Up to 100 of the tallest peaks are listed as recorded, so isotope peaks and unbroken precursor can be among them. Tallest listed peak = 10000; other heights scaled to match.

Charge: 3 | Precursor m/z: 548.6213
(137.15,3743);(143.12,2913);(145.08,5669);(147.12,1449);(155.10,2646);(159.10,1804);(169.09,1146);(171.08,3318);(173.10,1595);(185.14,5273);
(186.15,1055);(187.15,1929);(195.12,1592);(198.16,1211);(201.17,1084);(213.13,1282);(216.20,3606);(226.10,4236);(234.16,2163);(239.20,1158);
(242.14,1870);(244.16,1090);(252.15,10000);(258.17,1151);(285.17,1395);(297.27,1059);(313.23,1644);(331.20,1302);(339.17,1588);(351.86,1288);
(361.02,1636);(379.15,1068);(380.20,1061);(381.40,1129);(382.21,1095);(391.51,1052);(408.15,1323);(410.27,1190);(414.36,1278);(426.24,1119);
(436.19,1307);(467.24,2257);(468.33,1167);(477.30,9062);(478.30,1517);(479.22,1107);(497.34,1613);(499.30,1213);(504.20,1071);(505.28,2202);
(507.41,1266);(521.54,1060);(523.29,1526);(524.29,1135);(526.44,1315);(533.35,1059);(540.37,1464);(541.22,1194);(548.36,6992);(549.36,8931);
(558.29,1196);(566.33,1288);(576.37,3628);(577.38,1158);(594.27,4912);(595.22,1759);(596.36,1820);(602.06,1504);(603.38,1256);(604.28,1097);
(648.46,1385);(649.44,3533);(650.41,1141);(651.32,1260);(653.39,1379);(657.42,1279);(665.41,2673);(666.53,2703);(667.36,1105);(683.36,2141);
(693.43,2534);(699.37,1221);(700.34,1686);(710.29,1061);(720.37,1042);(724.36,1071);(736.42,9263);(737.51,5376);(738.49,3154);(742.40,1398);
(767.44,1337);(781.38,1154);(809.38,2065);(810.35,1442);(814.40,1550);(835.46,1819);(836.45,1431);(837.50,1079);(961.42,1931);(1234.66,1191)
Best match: SGAPPPSGSAVSTAPQPK(+8)
Match confidence: 0.99
Mods: a heavy SILAC label on K18
Chemical formula: C64[13C]6H114N18[15N]2O25
Share of listed intensity explained: 38%
Cleavages seen: 12 of 17
From protein: SRSF protein kinase 1 (SRPK1, Q96SB4)
Protein positions: 241-258
Neutral mass: 1642.842 Da
Ions assigned: y1-H2O at 137.15; b2 at 145.08; y1 at 155.10; b3 at 216.20; y2-H2O at 234.16; y2 at 252.15; a4 at 285.17; b4 at 313.23; b5 at 410.27; y4 at 477.30; y4 13C at 478.30; y10++ at 497.34; a7 at 566.33; b7 at 594.27; b7 13C at 595.22; y6 at 649.44; y6 13C at 650.41; b8 at 651.32; y14++ at 666.53; b9-H2O at 720.37; y7 at 736.42; y7 13C at 737.51; b10 at 809.38; y8 at 835.46; y13 at 1234.66

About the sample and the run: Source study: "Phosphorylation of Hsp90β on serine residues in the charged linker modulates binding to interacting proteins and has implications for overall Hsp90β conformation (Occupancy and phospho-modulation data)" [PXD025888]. The biological material was derived from Homo sapiens. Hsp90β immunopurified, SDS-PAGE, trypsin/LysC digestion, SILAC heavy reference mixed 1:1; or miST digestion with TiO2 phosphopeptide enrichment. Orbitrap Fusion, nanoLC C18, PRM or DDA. MS instrument: Orbitrap Fusion. The fragment scans are low resolution (about ±0.5 m/z).